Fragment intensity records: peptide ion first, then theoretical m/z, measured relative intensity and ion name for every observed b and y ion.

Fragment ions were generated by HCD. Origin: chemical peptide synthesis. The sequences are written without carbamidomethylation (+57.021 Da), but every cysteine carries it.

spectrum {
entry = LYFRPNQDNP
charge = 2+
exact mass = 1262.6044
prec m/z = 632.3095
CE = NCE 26
m/z INTENSITY ion
116.071 82 y1
230.114 14 y2
277.155 32 b2
345.140 3 y3
396.214 1 b6^2
424.223 3 b3
460.243 6 b7^2
473.199 2 y4
494.236 1 y8^2
517.756 15 b8^2
574.778 59 b9^2
575.767 9 y9^2
580.324 29 b4
677.377 1 b5
684.295 10 y6
791.420 8 b6
840.396 7 y7
919.478 13 b7
987.464 29 y8
1034.505 47 b8
1148.548 100 b9
1150.528 17 y9
}

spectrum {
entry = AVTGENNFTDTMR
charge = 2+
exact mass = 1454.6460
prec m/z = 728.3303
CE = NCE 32
m/z INTENSITY ion
171.113 70 b2
175.119 51 y1
272.160 14 b3
306.159 16 y2
407.207 70 y3
499.722 6 y8^2
522.234 43 y4
623.282 100 y5
643.278 15 y11^2
770.350 74 y6
884.393 52 y7
998.436 79 y8
1127.479 31 y9
1184.500 72 y10
1285.548 73 y11
}

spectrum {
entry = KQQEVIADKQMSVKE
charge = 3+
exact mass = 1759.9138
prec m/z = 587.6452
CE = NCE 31
m/z INTENSITY ion
148.060 56 y1
257.161 10 b2
276.155 100 y2
297.152 6 y5^2
307.169 6 b5^2
361.181 4 y6^2
363.711 4 b6^2
375.224 9 y3
385.219 7 b3
425.229 30 y7^2
462.256 21 y4
482.742 10 y8^2
514.262 34 b4
518.261 16 y9^2
574.803 9 y10^2
584.820 24 b10^2
593.296 32 y5
613.330 82 b5
624.337 8 y11^2
650.340 13 b11^2
688.858 11 y12^2
693.856 20 b12^2
721.355 30 y6
726.414 55 b6
743.390 47 b13^2
752.887 29 y13^2
797.452 25 b7
807.438 16 b14^2
816.917 27 y14^2
849.450 11 y7
912.479 36 b8
964.477 16 y8
1035.514 29 y9
1040.573 10 b9
1148.598 11 y10
}

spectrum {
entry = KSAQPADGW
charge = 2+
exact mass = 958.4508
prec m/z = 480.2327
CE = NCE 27
m/z INTENSITY ion
205.097 46 y1
216.134 2 b2
256.645 3 b5^2
262.119 43 y2
287.171 3 b3
292.164 1 b6^2
349.677 1 b7^2
377.146 11 y3
378.188 1 b8^2
415.230 37 b4
512.283 4 b5
545.235 100 y5
583.320 25 b6
673.294 1 y6
698.347 42 b7
755.368 41 b8
}

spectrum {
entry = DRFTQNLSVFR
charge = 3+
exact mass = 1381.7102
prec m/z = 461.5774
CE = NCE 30
m/z INTENSITY ion
175.119 29 y1
272.135 8 b2
322.187 20 y2
381.680 4 b6^2
419.204 4 b3
421.256 33 y3
438.222 2 b7^2
508.288 100 y4
520.251 15 b4
621.372 14 y5
648.310 22 b5
735.415 12 y6
762.353 48 b6
}

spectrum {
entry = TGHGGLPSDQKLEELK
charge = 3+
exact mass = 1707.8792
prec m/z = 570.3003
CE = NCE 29
m/z INTENSITY ion
147.113 90 y1
159.076 12 b2
260.197 82 y2
296.135 47 b3
353.157 10 b4
380.234 12 y6^2
410.178 9 b5
411.691 8 b9^2
444.263 25 y7^2
501.777 11 y8^2
518.282 37 y4
523.262 100 b6
539.767 10 b11^2
593.819 98 y10^2
596.309 22 b12^2
620.315 6 b7
631.366 47 y5
660.831 20 b13^2
678.872 17 y12^2
707.383 99 y13^2
725.352 60 b14^2
759.461 23 y6
781.894 24 b15^2
822.374 49 b9
950.433 26 b10
1002.547 9 y8
1186.631 13 y10
}

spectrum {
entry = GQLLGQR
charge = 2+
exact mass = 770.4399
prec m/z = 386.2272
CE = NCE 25
m/z INTENSITY ion
175.119 9 y1
186.087 80 b2
237.145 2 y4^2
293.687 2 y5^2
299.171 24 b3
303.178 3 y2
357.716 1 y6^2
360.199 72 y3
412.255 1 b4
473.283 83 y4
586.367 100 y5
}

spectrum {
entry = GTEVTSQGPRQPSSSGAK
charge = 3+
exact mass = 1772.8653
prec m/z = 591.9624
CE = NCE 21
m/z INTENSITY ion
159.076 14 b2
288.119 17 b3
387.187 12 b4
488.235 5 b5
507.770 8 y10^2
536.267 19 y6
536.281 19 y11^2
571.283 6 b11^2
600.310 12 y12^2
643.826 34 y13^2
694.350 100 y14^2
743.884 58 y15^2
808.405 44 y16^2
}

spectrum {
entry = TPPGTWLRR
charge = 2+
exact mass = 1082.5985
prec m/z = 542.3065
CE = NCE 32
m/z INTENSITY ion
175.119 72 y1
199.108 25 b2
296.160 1 b3
331.220 2 y2
353.182 1 b4
394.730 2 y6^2
443.256 49 y7^2
444.304 2 y3
455.251 1 b8^2
491.783 100 y8^2
731.431 1 y5
753.393 1 b7
788.453 8 y6
885.505 46 y7
909.494 10 b8
}

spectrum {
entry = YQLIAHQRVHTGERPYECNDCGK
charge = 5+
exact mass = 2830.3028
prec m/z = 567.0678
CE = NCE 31
m/z INTENSITY ion
147.113 19 y1
204.134 22 y2
292.129 29 b2
364.165 46 y3
405.213 7 b3
479.192 7 y4
518.297 4 b4
659.960 6 y16^3
702.646 29 y17^3
742.798 10 y12^2
748.332 36 y18^3
772.012 100 y19^3
793.322 15 y13^2
809.706 40 y20^3
847.401 7 y21^3
861.852 5 y14^2
}